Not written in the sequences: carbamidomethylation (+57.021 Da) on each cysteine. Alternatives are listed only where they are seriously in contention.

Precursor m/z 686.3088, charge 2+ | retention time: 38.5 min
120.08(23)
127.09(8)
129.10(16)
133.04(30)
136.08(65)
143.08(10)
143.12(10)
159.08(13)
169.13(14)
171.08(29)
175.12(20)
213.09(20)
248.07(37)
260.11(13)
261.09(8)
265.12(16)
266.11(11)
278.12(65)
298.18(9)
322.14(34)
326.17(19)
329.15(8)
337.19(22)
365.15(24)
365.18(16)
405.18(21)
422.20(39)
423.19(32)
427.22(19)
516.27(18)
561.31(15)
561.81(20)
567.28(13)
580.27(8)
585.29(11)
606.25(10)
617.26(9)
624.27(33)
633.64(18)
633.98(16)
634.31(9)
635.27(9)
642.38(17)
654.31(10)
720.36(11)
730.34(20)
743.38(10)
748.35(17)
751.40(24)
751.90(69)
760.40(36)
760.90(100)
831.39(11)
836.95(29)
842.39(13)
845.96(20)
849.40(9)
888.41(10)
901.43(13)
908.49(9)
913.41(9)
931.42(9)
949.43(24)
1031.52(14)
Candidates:
1. TGYTPDITGTSCV 0.99
Mods: only the fixed ones; Formula: C57H90N14O23S; Calculated mass: 1370.6024 Da; Mass error: +0.5 ppm; Explained intensity: 39%; Cleavages seen: 8 of 12; Measured neutral mass: 1370.603 Da; Specificity: one end was not made by the enzyme
Fragment matches: 133.04 -> immonium C(cam); 136.08 -> immonium Y; 159.08 -> b2+; 260.11 -> y2-H2O+; 278.12 -> y2+; 322.14 -> b3+; 326.17 -> internal-PDI; 365.15 -> y3+; 405.18 -> b4-H2O+; 423.19 -> b4+; 427.22 -> internal-TPDI; 585.29 -> internal-PDITGT; 606.25 -> y6-H2O+; 617.26 -> b6-H2O+; 624.27 -> y6+; 635.27 -> b6+; 720.36 -> a7+; 730.34 -> b7-H2O+; 748.35 -> b7+; 831.39 -> b8-H2O+; 849.40 -> b8+; 888.41 -> b9-H2O+; 931.42 -> y9-H2O+; 949.43 -> y9+

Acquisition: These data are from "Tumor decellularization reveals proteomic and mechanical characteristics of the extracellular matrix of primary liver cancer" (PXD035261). Organism(s): Homo sapiens. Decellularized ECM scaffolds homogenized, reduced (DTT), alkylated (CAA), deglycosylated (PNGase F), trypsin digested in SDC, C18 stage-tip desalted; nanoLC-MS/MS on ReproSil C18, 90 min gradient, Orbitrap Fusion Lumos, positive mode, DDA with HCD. The proteins were cleaved with trypsin. The peptide ions were fragmented by HCD; the mass spectrometer was Orbitrap Fusion Lumos.